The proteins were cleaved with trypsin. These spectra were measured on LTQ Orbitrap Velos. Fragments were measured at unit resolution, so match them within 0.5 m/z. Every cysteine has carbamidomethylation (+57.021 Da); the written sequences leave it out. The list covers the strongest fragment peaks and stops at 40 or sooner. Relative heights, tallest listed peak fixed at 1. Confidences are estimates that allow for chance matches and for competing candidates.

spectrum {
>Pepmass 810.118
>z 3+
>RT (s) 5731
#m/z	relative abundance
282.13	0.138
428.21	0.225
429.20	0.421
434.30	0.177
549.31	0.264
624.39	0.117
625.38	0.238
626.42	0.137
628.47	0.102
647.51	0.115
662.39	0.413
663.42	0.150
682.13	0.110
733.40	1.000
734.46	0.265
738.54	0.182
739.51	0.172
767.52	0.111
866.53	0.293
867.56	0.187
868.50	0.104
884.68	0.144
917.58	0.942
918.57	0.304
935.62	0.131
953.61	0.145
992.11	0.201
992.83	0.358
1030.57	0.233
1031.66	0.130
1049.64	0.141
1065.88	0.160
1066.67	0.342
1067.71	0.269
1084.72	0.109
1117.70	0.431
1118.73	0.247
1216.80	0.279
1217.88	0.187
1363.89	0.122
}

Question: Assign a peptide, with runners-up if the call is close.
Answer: QGLM(ox)PVLESLKVSILAAIDEASK
Reliability: 0.99
Runners-up: -

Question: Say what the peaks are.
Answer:
- 282.13: b3-NH3
- 428.21: b4-H2O
- 429.20: b4-NH3
- 434.30: y4
- 549.31: y5
- 624.39: b6-H2O
- 625.38: b6-NH3
- 647.51: b12-H2O++
- 662.39: y6
- 663.42: y6 isotope
- 733.40: y7
- 734.46: y7 isotope
- 738.54: b7-NH3
- 767.52: y22+++
- 866.53: b8-H2O
- 867.56: b8-H2O isotope
- 917.58: y9
- 918.57: y9 isotope
- 953.61: b9-H2O
- 992.11: y19++
- 1030.57: y10
- 1031.66: y10 isotope
- 1065.88: y20++
- 1066.67: b10-H2O
- 1067.71: b10-H2O isotope
- 1084.72: b10
- 1117.70: y11
- 1118.73: y11 isotope
- 1216.80: y12
- 1217.88: y12 isotope

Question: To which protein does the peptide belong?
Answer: Apolipoprotein A1 (APOA1, A0AC11CS51), residues 223 to 245.